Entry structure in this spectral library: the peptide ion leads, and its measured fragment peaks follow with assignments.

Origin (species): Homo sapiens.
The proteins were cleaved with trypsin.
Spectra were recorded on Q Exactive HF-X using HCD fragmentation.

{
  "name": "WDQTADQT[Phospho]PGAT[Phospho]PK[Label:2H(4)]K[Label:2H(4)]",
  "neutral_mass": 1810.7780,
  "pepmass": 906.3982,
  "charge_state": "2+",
  "mz_values": [230.115,230.179,285.087,300.264,302.114,327.131,380.310,398.167,413.146,416.177,430.172,463.348,496.183,513.207,531.219,649.854,665.450,667.458,688.463,698.344,700.263,707.474,708.475,710.482,711.459,717.282,726.482,728.492,764.374,768.422,785.419,786.436,791.413,799.401,799.903,805.449,806.452,808.455,808.912,809.417,813.412,839.896,848.393,848.896,857.409,869.479,897.885,903.422,910.363,911.392,928.383,980.500,1014.594,1078.486,1085.625,1112.555,1183.585,1186.659,1210.531,1236.527,1281.575,1284.640,1382.647,1383.619],
  "intensity_values": [3,9,7,5,8,3,17,6,6,4,8,8,3,4,5,4,5,3,20,7,3,6,35,49,4,5,10,14,3,5,3,37,6,6,8,7,25,100,9,18,6,4,5,14,19,7,4,6,4,8,8,6,4,4,3,8,8,4,5,3,6,9,4,4],
  "assignment": ["","","","","b2","","y3","","b3-NH3","internal-DQTA","b3","y4-H3PO4","","b4-H2O","b4","","","","y7-H3PO4","","b6-NH3","","","","","b6","","","y14-H3PO4^2","y7-H2O","","y7","","","","","","","","","","","","","prec-H3PO4^2","y8-H3PO4","prec-NH3^2","","","","b8-H3PO4","","","y9-NH3","","y10-H3PO4","y11-H3PO4","","y10","","y11","y12-H3PO4","",""]
}
Probability correct: 99%

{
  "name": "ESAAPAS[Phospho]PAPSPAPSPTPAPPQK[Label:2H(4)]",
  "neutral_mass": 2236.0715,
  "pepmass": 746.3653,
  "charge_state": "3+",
  "mz_values": [224.103,238.119,270.109,277.120,288.119,300.257,304.130,313.151,321.199,335.171,336.097,341.145,341.184,353.182,359.157,383.192,406.210,420.251,472.297,473.302,476.193,486.296,503.289,504.185,512.292,572.286,590.293,596.347,640.386,641.393,670.257,675.312,688.379,693.323,697.865,698.379,742.441,758.383,764.359,819.385,838.489,839.493,856.362,862.338,926.525,930.429,931.444,936.514,948.442,952.410,984.484,1005.564,1022.566,1023.581,1027.556,1028.399,1029.420,1046.426,1094.610,1098.526,1116.529,1191.668,1214.507,1375.757],
  "intensity_values": [11,23,21,8,18,11,9,10,19,13,15,10,8,26,12,9,25,41,11,93,11,17,7,33,42,8,21,9,7,73,24,8,14,8,8,19,10,35,28,8,8,76,12,10,21,14,9,7,11,8,10,14,9,100,9,13,7,11,10,7,19,13,7,11],
  "assignment": ["","","b3-H2O","","b3","","","","y6^2","","internal-PAS[Phospho]","b4-H2O","","internal-PAPS","b4","internal-PSPT","","y8^2","","y4","","","y10-H2O^2","internal-PAS[Phospho]PA","y10^2","","","","","y6","","","y14^2","b8-H3PO4","","","y7","","b9-H3PO4","","","y8","","b9","y9","","","","b11-H3PO4","","","y10-H2O","","y10","","b11-H2O","","b11","y11","","b13-H3PO4","y12","b13","y14"]
}
Probability correct: 99%